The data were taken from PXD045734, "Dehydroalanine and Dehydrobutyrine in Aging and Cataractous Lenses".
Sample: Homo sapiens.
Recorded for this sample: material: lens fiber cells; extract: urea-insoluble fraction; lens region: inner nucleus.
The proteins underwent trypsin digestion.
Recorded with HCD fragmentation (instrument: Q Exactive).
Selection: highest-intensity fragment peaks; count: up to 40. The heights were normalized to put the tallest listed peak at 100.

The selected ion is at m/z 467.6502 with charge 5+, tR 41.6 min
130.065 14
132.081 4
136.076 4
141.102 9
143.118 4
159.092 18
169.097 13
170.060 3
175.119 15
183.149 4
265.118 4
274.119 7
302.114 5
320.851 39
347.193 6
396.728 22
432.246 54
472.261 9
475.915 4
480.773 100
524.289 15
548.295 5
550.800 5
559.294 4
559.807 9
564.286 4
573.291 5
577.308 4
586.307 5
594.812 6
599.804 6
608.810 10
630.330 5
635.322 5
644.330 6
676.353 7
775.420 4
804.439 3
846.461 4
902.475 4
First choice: EYRKPIDWGAASPAVQSFRR (confidence 99%)
Formula: C105H160N32O29; Calculated mass: 2333.2029 Da; Error: +5.0 ppm; Explained intensity: 89%; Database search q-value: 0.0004; Protein: Gamma-crystallin S (CRYGS, P22914); Location: 156-175; Taxon: Homo sapiens; Neutral mass: 2333.215 Da
Labelled peaks:
- imm Y, 136.08
- int. PA-CO, 141.10
- imm W, 159.09
- int. PA, 169.10
- y1, 175.12
- a2, 265.12
- int. DW-CO, 274.12
- int. DW, 302.11
- y8^3, 320.85
- y5^2, 347.19
- y6^2, 396.73
- y7^2, 432.25
- y8-NH3^2, 472.26
- y8^2, 480.77
- y9^2, 524.29
- y4-NH3, 548.30
- y10-H2O^2, 550.80
- b4-H2O, 559.29
- y10^2, 559.81
- b9-H2O^2, 564.29
- b9^2, 573.29
- b4, 577.31
- b10-H2O^2, 599.80
- b10^2, 608.81
- int. PAVQSF, 630.33
- b11-H2O^2, 635.32
- b11^2, 644.33
- y5-NH3, 676.35
- y6-NH3, 775.42
- y7-NH3, 846.46
- b7, 902.48